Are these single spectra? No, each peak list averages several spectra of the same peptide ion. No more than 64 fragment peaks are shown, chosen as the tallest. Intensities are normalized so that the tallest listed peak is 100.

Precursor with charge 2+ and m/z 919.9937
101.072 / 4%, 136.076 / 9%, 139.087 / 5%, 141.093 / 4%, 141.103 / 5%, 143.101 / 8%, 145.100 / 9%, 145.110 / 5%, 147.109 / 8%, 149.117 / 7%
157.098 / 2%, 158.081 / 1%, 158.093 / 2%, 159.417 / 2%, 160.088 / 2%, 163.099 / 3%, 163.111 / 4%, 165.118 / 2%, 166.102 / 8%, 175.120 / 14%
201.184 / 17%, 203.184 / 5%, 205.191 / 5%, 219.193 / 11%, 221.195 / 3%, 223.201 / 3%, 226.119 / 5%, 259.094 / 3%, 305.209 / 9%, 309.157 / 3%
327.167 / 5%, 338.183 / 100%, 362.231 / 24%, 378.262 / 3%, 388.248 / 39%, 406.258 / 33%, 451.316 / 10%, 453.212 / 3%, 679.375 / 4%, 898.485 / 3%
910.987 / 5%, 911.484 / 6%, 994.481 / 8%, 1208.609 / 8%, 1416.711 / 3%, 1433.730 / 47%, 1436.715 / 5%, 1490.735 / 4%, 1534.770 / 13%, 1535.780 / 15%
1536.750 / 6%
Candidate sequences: {"[+304.2054]-TPQTIGEELLDYR": 0.99}
Modifications: an iTRAQ 8-plex tag on the N-terminus
Formula: C74[13C]7H131N20[15N]O27
Calculated mass: 1837.9728 Da
Backbone bonds with an ion: 7 of 12
Protein: Chromosome partition protein MukB (mukB, P22523)
Organism: Escherichia coli
Residues whose order the peaks leave open: P2-Q3, T4-I5, G6-E8
Peak identities:
175.12 → y1
338.18 → y2
453.21 → y3
679.38 → y5
994.48 → y8
1208.61 → y10
1433.73 → y12
406.26 → b1
158.09 → y1-NH3
1416.71 → y12-NH3
378.26 → a1
910.99 → precursor-H2O^2
911.48 → precursor-NH3^2
226.12 → PQ internal
259.09 → EE internal
309.16 → PQT-H2O internal
327.17 → PQT internal
101.07 → Q immonium
136.08 → Y immonium
305.21 → cleaved tag

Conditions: Sample from Escherichia coli. The data were collected using HCD fragmentation.